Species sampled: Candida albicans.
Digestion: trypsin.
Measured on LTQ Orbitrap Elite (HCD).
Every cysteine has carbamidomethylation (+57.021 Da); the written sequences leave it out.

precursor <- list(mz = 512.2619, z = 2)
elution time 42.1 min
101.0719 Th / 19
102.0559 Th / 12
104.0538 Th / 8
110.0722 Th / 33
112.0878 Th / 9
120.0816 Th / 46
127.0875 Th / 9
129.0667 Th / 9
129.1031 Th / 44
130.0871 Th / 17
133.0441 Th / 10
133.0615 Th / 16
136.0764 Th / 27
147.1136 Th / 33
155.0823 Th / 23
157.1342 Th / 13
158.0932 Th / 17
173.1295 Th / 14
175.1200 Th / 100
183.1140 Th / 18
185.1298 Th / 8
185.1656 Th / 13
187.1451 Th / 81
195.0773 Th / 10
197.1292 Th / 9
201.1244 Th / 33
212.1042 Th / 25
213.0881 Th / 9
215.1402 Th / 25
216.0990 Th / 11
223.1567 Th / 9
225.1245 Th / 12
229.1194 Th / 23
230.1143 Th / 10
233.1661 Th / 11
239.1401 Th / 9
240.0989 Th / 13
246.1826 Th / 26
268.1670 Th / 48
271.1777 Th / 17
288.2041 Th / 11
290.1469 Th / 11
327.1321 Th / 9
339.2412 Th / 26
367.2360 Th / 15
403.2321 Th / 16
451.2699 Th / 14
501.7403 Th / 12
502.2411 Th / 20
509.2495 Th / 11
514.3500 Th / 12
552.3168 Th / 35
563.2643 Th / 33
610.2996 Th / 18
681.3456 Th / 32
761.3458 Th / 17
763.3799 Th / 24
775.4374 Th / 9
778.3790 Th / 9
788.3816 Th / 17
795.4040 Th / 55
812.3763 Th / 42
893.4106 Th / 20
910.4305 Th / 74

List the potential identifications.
{"IDNETYLR": "99%"}

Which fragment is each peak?
102.0559 is Imm-E, 112.0878 is Imm-R-NH3, 136.0764 is Imm-Y, 158.0932 is y1-NH3, 175.1200 is y1, 201.1244 is a2, 229.1194 is b2, 271.1777 is y2-NH3, 288.2041 is y2, 451.2699 is y3, 552.3168 is y4, 778.3790 is y6-NH3, 795.4040 is y6, 893.4106 is y7-NH3, 910.4305 is y7

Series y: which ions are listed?
y1, y2, y3, y4, y6 and y7.

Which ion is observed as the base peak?
The signal at m/z 175.1200 is annotated y1: the last residue (R), charge 1+.

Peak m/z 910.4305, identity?
Ion y7 is the peak at m/z 910.4305: the last 7 residues (DNETYLR), charge 1+.